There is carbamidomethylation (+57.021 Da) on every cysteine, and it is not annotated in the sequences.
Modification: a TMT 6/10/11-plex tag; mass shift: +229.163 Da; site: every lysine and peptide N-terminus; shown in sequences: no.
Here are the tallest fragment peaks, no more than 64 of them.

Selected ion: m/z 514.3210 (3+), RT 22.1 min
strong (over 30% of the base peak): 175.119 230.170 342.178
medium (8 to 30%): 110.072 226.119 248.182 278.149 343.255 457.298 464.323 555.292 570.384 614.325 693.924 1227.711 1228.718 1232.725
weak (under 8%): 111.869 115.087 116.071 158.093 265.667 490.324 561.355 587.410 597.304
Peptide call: INIKPQVDR
ID confidence: high, 99%
Lower-ranked matches: none in contention
Formula: C63[13C]8H123N17[15N]2O18; Calculated mass: 1539.9503 Da; Mass error: -5.9 ppm; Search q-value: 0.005; Source protein: adenosylhomocysteinase (ahcy, Q803T5); Protein positions: 320-328; Taxon: Danio rerio; Order taken from the database: P5-D8
Peak assignments: tag ion (230.170) | y1+ (175.119) | b2+ (457.298) | y5+ (614.325) | b4++ (464.323) | b1+ (343.255) | b3+ (570.384) | y5-NH3+ (597.304) | y1-NH3+ (158.093)

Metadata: The specimen is from Danio rerio. The sample was digested using trypsin. Measured on Q Exactive.